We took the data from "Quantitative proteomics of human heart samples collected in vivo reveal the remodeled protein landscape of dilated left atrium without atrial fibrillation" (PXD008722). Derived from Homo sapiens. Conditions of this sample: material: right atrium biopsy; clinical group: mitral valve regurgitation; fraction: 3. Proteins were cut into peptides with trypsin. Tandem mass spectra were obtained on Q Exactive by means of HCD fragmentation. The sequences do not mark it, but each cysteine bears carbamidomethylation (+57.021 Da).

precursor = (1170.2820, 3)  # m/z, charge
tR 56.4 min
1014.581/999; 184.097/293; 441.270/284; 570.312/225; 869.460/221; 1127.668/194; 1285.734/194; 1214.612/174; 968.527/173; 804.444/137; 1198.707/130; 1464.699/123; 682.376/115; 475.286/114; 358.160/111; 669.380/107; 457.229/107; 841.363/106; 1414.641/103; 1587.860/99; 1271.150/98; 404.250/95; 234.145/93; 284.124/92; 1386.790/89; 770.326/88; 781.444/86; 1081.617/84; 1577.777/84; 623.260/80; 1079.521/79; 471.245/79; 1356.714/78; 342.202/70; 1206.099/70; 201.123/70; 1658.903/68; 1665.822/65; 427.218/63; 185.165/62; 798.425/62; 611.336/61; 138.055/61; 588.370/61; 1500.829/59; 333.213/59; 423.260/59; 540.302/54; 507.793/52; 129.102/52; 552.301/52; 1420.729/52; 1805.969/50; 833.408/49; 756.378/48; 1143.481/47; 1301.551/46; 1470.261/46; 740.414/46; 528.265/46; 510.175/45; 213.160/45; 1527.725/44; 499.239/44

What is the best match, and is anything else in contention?
  VLK(succ)EVEAVIPDHCIFASNTSALPISEIAAVSK	90%

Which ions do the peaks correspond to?
234.15 (y2), 333.21 (y3), 404.25 (y4), 475.29 (y5), 588.37 (y6), 804.44 (y8), 1014.58 (y10), 507.79 (y10++), 1127.67 (y11), 1198.71 (y12), 1285.73 (y13), 1386.79 (y14), 1500.83 (y15), 1587.86 (y16), 1658.90 (y17), 1805.97 (y18), 1214.61 (y23++), 1271.15 (y24++), 1420.73 (y27++), 1470.26 (y28++), 213.16 (b2), 441.27 (b3), 570.31 (b4), 669.38 (b5), 798.43 (b6), 869.46 (b7), 968.53 (b8), 1081.62 (b9), 129.10 (y1-H2O), 1206.10 (y23-NH3++), 423.26 (b3-H2O), 552.30 (b4-H2O), 185.17 (a2), 201.12 (int IS), 342.20 (int LK(succ)), 358.16 (int K(succ)E), 427.22 (int PISE), 457.23 (int K(succ)EV), 471.25 (int LK(succ)E), 510.18 (int PDHC), 540.30 (int PISEI), 611.34 (int PISEIA), 623.26 (int PDHCI), 770.33 (int PDHCIF)

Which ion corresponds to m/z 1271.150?
The identity of the m/z 1271.150 peak is y24++: the last 24 residues (IPDHCIFASNTSALPISEIAAVSK), charge 2+.

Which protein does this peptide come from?
Trifunctional enzyme subunit alpha, mitochondrial (HADHA, P40939), residues 458 to 489.

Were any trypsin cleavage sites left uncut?
There are none.

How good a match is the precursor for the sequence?
Theoretical m/z = 1170.2796, thus error = +2.0 ppm.